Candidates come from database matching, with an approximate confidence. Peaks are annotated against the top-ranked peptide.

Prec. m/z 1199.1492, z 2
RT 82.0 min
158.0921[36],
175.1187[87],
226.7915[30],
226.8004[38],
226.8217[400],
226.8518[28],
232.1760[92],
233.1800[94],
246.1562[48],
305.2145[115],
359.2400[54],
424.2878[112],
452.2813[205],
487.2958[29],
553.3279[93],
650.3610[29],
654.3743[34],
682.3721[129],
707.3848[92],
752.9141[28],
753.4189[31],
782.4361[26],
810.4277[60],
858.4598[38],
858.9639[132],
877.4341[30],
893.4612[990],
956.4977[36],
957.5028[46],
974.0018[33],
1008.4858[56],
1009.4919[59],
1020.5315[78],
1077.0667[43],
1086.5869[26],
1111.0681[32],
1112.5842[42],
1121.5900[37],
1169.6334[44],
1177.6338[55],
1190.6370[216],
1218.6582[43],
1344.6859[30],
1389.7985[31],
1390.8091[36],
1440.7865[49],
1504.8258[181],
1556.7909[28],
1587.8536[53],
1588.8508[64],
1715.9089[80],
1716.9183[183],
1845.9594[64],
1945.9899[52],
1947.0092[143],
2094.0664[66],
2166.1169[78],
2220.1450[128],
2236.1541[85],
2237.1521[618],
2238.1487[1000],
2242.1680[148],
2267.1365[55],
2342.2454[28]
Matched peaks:
| m/z | ion |
|---|---|
| 893.4612 | y7 |
| 1190.6370 | prec-NH3^2 |
| 452.2813 | b1 |
| 1504.8258 | b8 |
| 682.3721 | b3 |
| 305.2145 | cleaved tag |
| 424.2878 | a1 |
| 553.3279 | b2 |
| 707.3848 | y6 |
| 175.1187 | y1 |
| 1715.9089 | y12 |
| 1588.8508 | y10+i |
| 810.4277 | b5 |
| 1009.4919 | y8+i |
| 1008.4858 | y8 |
| 359.2400 | y3 |
| 1587.8536 | y10 |
| 1945.9899 | y14 |
| 1440.7865 | y9 |
| 246.1562 | y2 |
| 957.5028 | b6 |
| 858.4598 | y12^2 |
| 1390.8091 | b7+i |
| 158.0921 | y1-NH3 |
| 654.3743 | a3 |
| 753.4189 | b8^2+i |
| 1389.7985 | b7 |
| 650.3610 | y5 |
| 487.2958 | y4 |
| 752.9141 | b8^2 |
| 782.4361 | a5 |
Best candidate: (tmtpro)-FTEGAFK(tmtpro)DWGYQLAR [0.99]
PTMs: a TMTpro tag on the N-terminus and a TMTpro tag on K7; Elemental formula: C100[13C]14H167N23[15N]4O29; Precursor mass error: +2.7 ppm; Share of listed intensity explained: 44%; Bonds covered: 13 of 14; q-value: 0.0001; Order not shown by the fragments: G4-A5

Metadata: Cleaved with trypsin. Spectrometer: Orbitrap Fusion Lumos.